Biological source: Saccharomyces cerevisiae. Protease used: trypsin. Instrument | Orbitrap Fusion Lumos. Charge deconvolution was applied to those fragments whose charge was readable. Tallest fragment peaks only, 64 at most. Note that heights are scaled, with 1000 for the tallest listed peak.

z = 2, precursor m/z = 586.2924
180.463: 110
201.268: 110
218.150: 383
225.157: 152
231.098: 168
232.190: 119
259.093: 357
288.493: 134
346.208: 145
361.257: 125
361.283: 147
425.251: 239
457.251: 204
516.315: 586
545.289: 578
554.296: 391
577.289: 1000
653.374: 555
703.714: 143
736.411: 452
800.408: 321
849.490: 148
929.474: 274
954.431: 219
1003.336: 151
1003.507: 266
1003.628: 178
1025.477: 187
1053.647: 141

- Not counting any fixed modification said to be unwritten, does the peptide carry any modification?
  Yes. Reportable: oxidation on M4.

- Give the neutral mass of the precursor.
  1170.570 Da, where the mass equals 2 times (m/z − 1.00728).

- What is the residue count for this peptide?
  It contains 10 residues.

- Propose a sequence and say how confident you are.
  EEIM[+15.9949]HGLQAK, 99%

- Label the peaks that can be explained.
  {"577.289": "precursor-H2O²⁺", "516.315": "y5", "653.374": "y6", "736.411": "y7-CH4SO", "554.296": "precursor-CH4SO²⁺", "218.150": "y2", "259.093": "b2", "800.408": "y7", "425.251": "y8-CH4SO²⁺", "954.431": "b8", "457.251": "y8²⁺", "1025.477": "b9", "231.098": "a2", "849.490": "y8-CH4SO", "346.208": "y3"}

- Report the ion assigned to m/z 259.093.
  Ion b2 is the peak at m/z 259.093: the first 2 residues (EE), charge 1+.

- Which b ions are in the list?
  b2, b8 and b9.